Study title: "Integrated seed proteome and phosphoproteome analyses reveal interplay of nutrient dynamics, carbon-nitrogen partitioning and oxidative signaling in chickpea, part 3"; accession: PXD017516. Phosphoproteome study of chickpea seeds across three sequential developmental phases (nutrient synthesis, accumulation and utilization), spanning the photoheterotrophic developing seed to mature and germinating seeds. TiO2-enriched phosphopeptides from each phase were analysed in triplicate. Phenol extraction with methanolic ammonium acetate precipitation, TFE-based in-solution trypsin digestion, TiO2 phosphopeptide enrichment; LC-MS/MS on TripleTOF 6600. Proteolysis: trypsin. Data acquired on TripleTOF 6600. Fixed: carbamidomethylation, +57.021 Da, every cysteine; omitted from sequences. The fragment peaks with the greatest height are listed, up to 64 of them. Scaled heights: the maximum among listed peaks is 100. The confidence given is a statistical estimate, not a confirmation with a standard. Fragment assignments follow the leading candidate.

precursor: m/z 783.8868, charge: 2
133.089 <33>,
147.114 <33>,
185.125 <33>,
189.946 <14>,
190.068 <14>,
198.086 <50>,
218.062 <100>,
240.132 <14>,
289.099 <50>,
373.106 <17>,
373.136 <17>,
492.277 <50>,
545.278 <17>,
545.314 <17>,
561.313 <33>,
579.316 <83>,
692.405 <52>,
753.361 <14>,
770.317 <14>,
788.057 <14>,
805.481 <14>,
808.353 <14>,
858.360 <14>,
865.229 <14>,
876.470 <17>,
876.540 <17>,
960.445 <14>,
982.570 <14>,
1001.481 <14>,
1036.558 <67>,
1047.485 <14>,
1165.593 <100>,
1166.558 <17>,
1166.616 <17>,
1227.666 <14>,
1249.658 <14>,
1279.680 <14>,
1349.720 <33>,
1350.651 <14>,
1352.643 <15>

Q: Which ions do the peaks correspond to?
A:
* 147.114 = y1
* 190.068 = a2
* 218.062 = b2
* 289.099 = b3
* 492.277 = y4
* 561.313 = y5-18
* 579.316 = y5
* 692.405 = y6
* 805.481 = y7
* 876.540 = y8
* 1036.558 = y9
* 1165.593 = y10
* 1349.720 = y12

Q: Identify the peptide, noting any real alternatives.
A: {"GCALECAILSPTFK": "99%"}